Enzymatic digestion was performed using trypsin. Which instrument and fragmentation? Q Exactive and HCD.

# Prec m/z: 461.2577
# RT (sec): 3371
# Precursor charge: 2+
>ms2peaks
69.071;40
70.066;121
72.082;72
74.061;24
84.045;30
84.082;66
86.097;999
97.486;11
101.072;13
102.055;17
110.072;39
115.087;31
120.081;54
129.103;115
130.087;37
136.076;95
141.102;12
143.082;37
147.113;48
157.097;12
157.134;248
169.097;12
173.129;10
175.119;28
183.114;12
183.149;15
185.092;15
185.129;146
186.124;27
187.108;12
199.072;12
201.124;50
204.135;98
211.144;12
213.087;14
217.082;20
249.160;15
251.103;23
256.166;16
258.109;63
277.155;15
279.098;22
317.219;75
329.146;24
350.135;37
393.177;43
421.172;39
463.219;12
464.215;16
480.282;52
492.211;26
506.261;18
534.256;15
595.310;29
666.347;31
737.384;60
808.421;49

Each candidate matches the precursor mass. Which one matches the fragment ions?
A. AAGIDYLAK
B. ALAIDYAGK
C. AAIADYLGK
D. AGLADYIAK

Answer: C (AAIADYLGK).

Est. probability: 0.99
Annotated peaks: 84.082 Imm-K-NH3, 86.097 Imm-L/I, 115.087 a2, 129.103 y1-H2O, 130.087 y1-NH3, 136.076 Imm-Y, 143.082 b2, 147.113 y1, 157.134 internal-AI-CO, 185.129 internal-AI, 186.124 y2-H2O, 187.108 y2-NH3, 204.135 y2, 249.160 internal-YL-CO, 251.103 internal-DY-CO, 256.166 b3, 277.155 internal-YL, 279.098 internal-DY, 317.219 y3, 350.135 internal-ADY, 463.219 internal-IADY, 480.282 y4, 595.310 y5, 666.347 y6